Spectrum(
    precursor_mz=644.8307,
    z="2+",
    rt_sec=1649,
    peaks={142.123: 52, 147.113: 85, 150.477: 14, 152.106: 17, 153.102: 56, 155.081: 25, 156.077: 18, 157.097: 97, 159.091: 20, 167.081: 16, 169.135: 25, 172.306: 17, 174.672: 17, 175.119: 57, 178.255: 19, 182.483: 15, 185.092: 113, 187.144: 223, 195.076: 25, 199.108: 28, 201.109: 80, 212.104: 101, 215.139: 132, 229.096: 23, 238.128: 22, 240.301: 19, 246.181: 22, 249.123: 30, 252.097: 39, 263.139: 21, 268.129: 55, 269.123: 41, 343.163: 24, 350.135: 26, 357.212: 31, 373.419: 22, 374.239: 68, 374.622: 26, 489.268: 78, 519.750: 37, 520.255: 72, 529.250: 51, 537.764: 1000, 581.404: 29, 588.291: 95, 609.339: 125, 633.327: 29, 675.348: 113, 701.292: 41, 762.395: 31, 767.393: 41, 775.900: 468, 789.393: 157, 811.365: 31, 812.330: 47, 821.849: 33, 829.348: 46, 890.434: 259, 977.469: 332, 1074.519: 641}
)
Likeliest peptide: ITPSTNWDQVK
Posterior probability: 99%
Runners-up: none in contention
Elemental formula: C57H89N15O19
Calculated monoisotopic mass: 1287.6459 Da
Precursor mass error: +0.7 ppm
Intensity explained: 66%
Backbone bonds with an ion: 10 of 10
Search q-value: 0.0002
Observed mass: 1287.647 Da
What each peak is: 537.764 [y9(2+)] | 1074.519 [y9] | 977.469 [y8] | 890.434 [y7] | 187.144 [a2] | 789.393 [y6] | 215.139 [b2] | 185.092 [int. PS] | 675.348 [y5] | 157.097 [int. PS-CO] | 588.291 [y10(2+)] | 147.113 [y1] | 489.268 [y4] | 374.239 [y3] | 529.250 [y9-NH3(2+)] | 701.292 [int. PSTNWD] | 357.212 [y3-NH3] | 199.108 [int. TP] | 343.163 [int. DQV] | 246.181 [y2] | 159.091 [imm(W)] | 167.081 [int. PS-H2O]

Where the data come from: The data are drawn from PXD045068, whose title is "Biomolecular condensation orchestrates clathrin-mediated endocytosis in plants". This one is from Arabidopsis thaliana. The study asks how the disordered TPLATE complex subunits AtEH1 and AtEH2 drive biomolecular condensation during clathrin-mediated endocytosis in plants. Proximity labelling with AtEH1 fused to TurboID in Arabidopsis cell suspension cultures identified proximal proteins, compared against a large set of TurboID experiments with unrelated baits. PSB-D Arabidopsis cell suspension cultures expressing AtEH1-linker-TurboID; biotinylated proteins streptavidin-enriched and digested; LC-MS/MS on Q Exactive; Mascot search; enrichment scored against unrelated-bait TurboID datasets. Sample conditions: strain: PSB-D; material: cell suspension culture. The digestion used trypsin. MS instrument: Q Exactive.